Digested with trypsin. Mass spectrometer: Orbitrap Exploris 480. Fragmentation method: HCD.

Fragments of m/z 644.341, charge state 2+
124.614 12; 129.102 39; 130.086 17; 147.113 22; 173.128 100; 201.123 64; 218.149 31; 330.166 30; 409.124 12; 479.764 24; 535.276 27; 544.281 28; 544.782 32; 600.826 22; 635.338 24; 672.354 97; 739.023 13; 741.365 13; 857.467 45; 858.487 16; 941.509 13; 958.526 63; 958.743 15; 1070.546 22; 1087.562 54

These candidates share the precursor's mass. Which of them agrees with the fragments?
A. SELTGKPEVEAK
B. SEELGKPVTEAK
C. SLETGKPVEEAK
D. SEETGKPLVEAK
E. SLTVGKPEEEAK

Option: C; peptide: SLETGKPVEEAK. b and y ions that find a matching peak: 10 for A, 6 for B, 13 for C, 5 for D and 8 for E.

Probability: 0.99
Peak identities:
y1-H2O 129.102
y1-NH3 130.086
y1 147.113
a2 173.128
b2 201.123
y2 218.149
b3 330.166
y9^2 479.764
y10-H2O^2 535.276
y10^2 544.281
y10^2 isotope 544.782
y11^2 600.826
prec-H2O^2 635.338
y6 672.354
y8 857.467
b9 941.509
y9 958.526
b10 1070.546
y10 1087.562